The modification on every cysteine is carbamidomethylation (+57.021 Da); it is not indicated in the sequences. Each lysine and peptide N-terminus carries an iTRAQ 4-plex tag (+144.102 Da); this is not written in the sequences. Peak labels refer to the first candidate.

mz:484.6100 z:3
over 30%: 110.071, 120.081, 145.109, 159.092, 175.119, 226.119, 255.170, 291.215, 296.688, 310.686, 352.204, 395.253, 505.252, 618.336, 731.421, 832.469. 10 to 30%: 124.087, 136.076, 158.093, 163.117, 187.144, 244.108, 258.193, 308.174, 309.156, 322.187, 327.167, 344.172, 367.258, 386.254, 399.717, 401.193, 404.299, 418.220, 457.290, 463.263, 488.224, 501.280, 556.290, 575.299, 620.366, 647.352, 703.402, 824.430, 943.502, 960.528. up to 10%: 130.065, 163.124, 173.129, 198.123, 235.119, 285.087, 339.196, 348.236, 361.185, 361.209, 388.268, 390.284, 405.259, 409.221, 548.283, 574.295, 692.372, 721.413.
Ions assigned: 175.119 = y1 +R, 418.220 = y3 +GW, 505.252 = y4 +S, 618.336 = y5 +I, 731.421 = y6 +I, 832.469 = y7 +T, 960.528 = y8 +Q, 258.193 = b1 +I, 395.253 = b2 +H, 620.366 = b4 +PQ, 310.686 = b4^2+, 721.413 = b5 +T, 361.209 = b5^2+, 158.093 = y1-NH3, 344.172 = y2-NH3, 401.193 = y3-NH3, 488.224 = y4-NH3, 943.502 = y8-NH3, 703.402 = b5-H2O, 352.204 = b5-H2O^2+, 367.258 = a2, 198.123 = int. PQ-CO, 226.119 = int. PQ, 235.119 = int. HP, 244.108 = int. GW, 309.156 = int. PQT-H2O, 327.167 = int. PQT, 110.071 = imm H, 159.092 = imm W, 145.109 = whole tag
Hits: {"IHPQTIISGWR": 0.99}
PTMs: only the fixed ones
Elemental formula: C64[13C]3H106N19[15N]O16
Mass error: -5.8 ppm
Explained intensity: 62%
Source protein: T-complex protein 1 subunit beta (Cct2, P80314)
Location: 121-131
Precursor neutral mass: 1450.808 Da

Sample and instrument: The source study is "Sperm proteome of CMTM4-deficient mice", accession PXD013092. Species sampled: Mus musculus. Recorded for this sample: material: sperm; itraq mix: Cmtm4 knockout and wild type. The digesting enzyme was trypsin. Instrument: Q Exactive.